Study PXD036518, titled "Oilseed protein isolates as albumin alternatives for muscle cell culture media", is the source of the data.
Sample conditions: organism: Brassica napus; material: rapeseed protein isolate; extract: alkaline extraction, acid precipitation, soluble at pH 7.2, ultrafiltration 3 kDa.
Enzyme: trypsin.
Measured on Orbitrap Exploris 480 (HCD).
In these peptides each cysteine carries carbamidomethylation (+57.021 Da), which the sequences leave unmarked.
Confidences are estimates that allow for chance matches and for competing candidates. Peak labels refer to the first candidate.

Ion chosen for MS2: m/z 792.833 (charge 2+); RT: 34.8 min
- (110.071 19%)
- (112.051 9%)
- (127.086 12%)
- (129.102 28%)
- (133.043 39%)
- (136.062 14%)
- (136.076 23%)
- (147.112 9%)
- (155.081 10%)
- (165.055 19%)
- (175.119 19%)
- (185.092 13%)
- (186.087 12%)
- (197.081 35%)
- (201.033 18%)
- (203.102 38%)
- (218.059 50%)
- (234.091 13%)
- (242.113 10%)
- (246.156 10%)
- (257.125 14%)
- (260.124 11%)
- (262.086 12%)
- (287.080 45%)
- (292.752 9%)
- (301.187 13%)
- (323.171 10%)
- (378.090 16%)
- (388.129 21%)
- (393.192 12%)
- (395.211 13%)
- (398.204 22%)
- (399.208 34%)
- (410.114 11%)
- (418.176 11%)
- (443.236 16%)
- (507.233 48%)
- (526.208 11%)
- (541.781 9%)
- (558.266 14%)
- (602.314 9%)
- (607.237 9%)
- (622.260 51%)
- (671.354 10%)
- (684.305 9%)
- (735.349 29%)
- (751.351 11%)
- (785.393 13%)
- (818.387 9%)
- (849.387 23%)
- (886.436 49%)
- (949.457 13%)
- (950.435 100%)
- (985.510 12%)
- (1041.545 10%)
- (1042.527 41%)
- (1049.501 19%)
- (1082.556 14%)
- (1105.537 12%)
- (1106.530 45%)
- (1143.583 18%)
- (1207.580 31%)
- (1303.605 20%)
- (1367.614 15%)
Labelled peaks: 175.119: y1 | 246.156: y2 | 393.192: y3 | 507.233: y4 | 622.260: y5 | 735.349: y6 | 849.387: y7 | 950.435: y8 | 1049.501: y9 | 1106.530: y10 | 1207.580: y11 | 1367.614: y12 | 684.305: y12^2 | 218.059: b2 | 378.090: b3 | 443.236: y4-CH4SO | 558.266: y5-CH4SO | 785.393: y7-CH4SO | 886.436: y8-CH4SO | 985.510: y9-CH4SO | 1042.527: y10-CH4SO | 1303.605: y12-CH4SO | 418.176: internal-CTGV | 133.043: immonium C(cam)
Best candidate: GCCTGVTNLN(deam)NM(ox)AR - highly likely, 90%; GCCTGVTNLNN(deam)M(ox)AR - less likely, 10%
Positional isomers that this scan does not fully resolve.
Molecular formula: C59H101N21O24S3
Bonds covered: 12 of 13
Neutral mass: 1583.651 Da